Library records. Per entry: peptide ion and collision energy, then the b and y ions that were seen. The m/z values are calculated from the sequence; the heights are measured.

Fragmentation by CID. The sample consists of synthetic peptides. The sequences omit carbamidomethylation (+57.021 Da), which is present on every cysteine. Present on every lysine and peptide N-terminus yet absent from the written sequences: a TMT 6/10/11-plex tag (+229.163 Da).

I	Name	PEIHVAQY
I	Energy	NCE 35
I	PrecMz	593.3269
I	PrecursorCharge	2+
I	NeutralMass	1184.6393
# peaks
picco 310.140: 6 y2;
picco 353.708: 24 b4++;
picco 381.177: 4 y3;
picco 403.242: 21 b5++;
picco 430.219: 1 y7++;
picco 438.761: 31 b6++;
picco 456.266: 8 b2;
picco 480.245: 3 y4;
picco 502.790: 100 b7++;
picco 569.350: 9 b3;
picco 617.304: 3 y5;
picco 706.409: 20 b4;
picco 730.388: 3 y6;
picco 805.477: 30 b5;
picco 876.514: 29 b6
$$$$

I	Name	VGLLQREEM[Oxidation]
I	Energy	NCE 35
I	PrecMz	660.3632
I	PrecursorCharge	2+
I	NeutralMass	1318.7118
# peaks
picco 329.239: 5 b1;
picco 448.798: 5 b6++;
picco 499.344: 16 b3;
picco 513.319: 42 b7++;
picco 577.840: 100 b8++;
picco 612.428: 11 b4;
picco 740.487: 5 b5;
picco 991.488: 11 y8;
picco 1025.630: 5 b7
$$$$

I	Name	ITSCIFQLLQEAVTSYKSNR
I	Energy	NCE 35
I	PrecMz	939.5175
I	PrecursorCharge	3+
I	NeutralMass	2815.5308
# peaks
picco 343.254: 15 b1;
picco 367.230: 2 y4++;
picco 376.194: 14 y3;
picco 444.302: 10 b2;
picco 492.277: 7 y6++;
picco 531.334: 10 b3;
picco 542.801: 14 y7++;
picco 592.335: 8 y8++;
picco 627.854: 35 y9++;
picco 691.365: 38 b4;
picco 692.375: 29 y10++;
picco 733.452: 14 y4;
picco 756.404: 21 y11++;
picco 804.449: 100 b5;
picco 812.946: 14 y12++;
picco 869.488: 24 y13++;
picco 896.515: 30 y5;
picco 951.517: 27 b6;
picco 983.547: 30 y6;
picco 1007.052: 22 y15++;
picco 1063.594: 15 y16++;
picco 1079.576: 57 b7;
picco 1084.595: 71 y7;
picco 1143.609: 11 y17++;
picco 1183.663: 36 y8;
picco 1187.125: 18 y18++;
picco 1192.660: 40 b8;
picco 1221.179: 10 b17++;
picco 1237.649: 79 y19++;
picco 1254.700: 36 y9;
picco 1264.695: 5 b18++;
picco 1305.744: 32 b9;
picco 1321.717: 27 b19++;
picco 1383.743: 30 y10;
picco 1433.802: 4 b10;
picco 1511.802: 22 y11;
picco 1562.845: 7 b11;
picco 1624.886: 10 y12;
picco 1633.882: 3 b12;
picco 1732.951: 3 b13;
picco 1737.970: 4 y13;
picco 1866.028: 1 y14
$$$$

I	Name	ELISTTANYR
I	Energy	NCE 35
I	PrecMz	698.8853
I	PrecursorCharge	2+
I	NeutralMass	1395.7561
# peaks
picco 338.182: 6 y2;
picco 359.213: 65 b1;
picco 406.698: 2 y7++;
picco 452.225: 4 y3;
picco 472.297: 77 b2;
picco 523.262: 9 y4;
picco 585.381: 75 b3;
picco 624.310: 13 y5;
picco 672.413: 26 b4;
picco 725.358: 19 y6;
picco 773.461: 15 b5;
picco 812.390: 100 y7;
picco 874.508: 19 b6;
picco 925.474: 72 y8;
picco 945.545: 20 b7;
picco 1038.558: 80 y9;
picco 1059.588: 38 b8;
picco 1222.652: 20 b9
$$$$